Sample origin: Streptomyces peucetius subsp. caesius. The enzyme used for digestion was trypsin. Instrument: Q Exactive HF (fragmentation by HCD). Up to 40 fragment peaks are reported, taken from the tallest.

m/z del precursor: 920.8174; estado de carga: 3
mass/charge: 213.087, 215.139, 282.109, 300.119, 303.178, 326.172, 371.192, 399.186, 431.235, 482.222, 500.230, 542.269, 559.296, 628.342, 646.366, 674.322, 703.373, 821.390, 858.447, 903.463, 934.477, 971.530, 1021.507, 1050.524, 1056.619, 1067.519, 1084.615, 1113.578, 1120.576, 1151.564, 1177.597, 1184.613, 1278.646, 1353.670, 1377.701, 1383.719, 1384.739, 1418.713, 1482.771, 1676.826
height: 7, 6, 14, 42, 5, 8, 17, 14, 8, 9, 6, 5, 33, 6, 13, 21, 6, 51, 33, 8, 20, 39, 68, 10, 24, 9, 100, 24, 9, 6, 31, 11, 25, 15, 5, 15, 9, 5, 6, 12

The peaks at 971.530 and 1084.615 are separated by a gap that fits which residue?
Gap of 113.085 observed, consistent with residue mass 113.084 for leucine or isoleucine (L/I).

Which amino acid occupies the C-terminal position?
Arginine (R).

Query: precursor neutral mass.
2759.430 Da; that is (m/z − 1.00728) times 3.

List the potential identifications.
RIQFTPDLLPSDVTGVSIFDQQQR [almost certain, 99%]

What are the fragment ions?
mz,ion
1084.615,b9
1021.507,y8
821.390,y6
300.119,internal PSD
971.530,b8
858.447,b7
559.296,y4
1177.597,y10
1278.646,y11
1056.619,a9
674.322,y5
934.477,y7
1383.719,b12
282.109,internal PSD-18
399.186,internal PSDV
646.366,b5
1676.826,y15
1120.576,y9
431.235,y3
326.172,internal PDL
213.087,internal PD
303.178,y2
542.269,y4-17
1377.701,y12

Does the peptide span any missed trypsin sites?
1 missed: after R1.

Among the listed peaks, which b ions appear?
b5, b7, b8, b9 and b12.